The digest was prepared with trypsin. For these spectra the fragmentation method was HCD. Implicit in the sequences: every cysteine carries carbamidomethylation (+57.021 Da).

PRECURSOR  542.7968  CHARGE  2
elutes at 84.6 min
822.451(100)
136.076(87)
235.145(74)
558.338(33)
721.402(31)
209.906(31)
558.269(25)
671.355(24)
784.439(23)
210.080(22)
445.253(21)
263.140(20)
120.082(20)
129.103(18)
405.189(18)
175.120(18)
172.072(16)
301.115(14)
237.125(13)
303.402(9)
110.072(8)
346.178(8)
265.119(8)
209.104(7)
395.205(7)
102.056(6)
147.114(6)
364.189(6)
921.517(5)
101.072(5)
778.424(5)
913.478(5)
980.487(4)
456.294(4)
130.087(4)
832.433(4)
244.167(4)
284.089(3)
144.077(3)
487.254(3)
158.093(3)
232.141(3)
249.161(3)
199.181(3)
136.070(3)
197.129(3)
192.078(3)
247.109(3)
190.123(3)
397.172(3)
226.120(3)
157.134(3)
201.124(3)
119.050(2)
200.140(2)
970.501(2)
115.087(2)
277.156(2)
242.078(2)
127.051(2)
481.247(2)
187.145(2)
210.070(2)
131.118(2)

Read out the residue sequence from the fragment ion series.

The neutral mass of the precursor (m/z 542.7968, 2+) is 1083.579 Da.

y ions: C-terminus first, starting mass water plus a proton (19.018):
y1 175.120: +156.102 = R
y(n) 445.253: +270.133 = a gap, perhaps N + R
y(n) 558.338: +113.085 = L/I
y(n) 721.402: +163.064 = Y
y(n) 822.451: +101.049 = T
y(n) 921.517: +99.066 = V
From: last y ion; to: whole peptide (MH+); difference: 163.07 = Y

Starting from a proton (1.007), the b series reads from the N-terminus:
b2 263.140: +262.133 = a gap, perhaps V + Y
b3 364.189: +101.049 = T

So far the sequence reads YVTYL[gap 270.133]R, with masses in place of the unread parts. Each L may be isoleucine.

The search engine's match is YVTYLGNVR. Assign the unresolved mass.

GNV weighs 270.133, for the gap of 270.133.
Whole peptide: calculated 1083.571 Da, measured 1083.579.

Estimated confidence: 0.99
Interpreted peaks:
822.451 → y7
136.076 → Imm-Y
235.145 → a2
558.338 → y5
721.402 → y6
445.253 → y4
263.140 → b2
175.120 → y1
237.125 → internal TY-CO
346.178 → b3-H2O
265.119 → internal TY
364.189 → b3
921.517 → y8
158.093 → y1-NH3
249.161 → internal YL-CO
247.109 → internal TY-H2O
201.124 → internal VT
277.156 → internal YL
Likely also present: NGELLYYGR, 2+, precursor 542.78. Ions: b2 172.072, y2 232.141, b3 301.115, y3 395.205, y4 558.269, y5 671.355, y6 784.439, y7 913.478, y8 970.501